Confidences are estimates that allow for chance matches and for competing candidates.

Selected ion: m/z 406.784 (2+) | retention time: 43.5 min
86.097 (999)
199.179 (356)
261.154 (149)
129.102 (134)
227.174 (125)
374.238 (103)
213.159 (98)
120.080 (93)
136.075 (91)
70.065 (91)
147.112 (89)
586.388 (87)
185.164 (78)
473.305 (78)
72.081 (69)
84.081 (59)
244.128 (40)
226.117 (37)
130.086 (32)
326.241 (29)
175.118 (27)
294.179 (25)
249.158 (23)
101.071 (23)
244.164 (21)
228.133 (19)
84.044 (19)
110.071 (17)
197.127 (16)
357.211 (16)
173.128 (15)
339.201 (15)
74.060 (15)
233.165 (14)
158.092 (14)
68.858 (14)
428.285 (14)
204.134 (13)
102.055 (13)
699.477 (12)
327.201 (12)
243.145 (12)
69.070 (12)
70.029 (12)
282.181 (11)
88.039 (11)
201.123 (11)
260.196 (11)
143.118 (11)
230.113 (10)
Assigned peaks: 147.112 (y1 +K), 261.154 (y2 +N), 374.238 (y3 +L), 473.305 (y4 +V), 586.388 (y5 +I), 699.477 (y6 +L), 227.174 (b2 +LL), 129.102 (y1-H2O), 130.086 (y1-NH3), 243.145 (y2-H2O), 244.128 (y2-NH3), 357.211 (y3-NH3), 199.179 (a2), 185.164 (internal-IV-CO), 213.159 (internal-IV), 228.133 (internal-LN), 326.241 (internal-LIV), 327.201 (internal-VLN), 72.081 (imm V), 84.081 (imm K-NH3), 86.097 (imm L/I)
Call: LLIVLNK
Confidence in the match: confident
Calculated mass: 811.5531 Da
Share of listed intensity explained: 79%
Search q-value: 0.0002
Neutral mass: 811.553 Da
Order not fixed by the main ion series: none

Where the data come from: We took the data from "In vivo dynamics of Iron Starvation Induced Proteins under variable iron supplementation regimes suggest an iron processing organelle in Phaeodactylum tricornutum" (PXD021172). The sample was sourced from Phaeodactylum tricornutum. Digest: trypsin. Data were collected on Q Exactive Plus.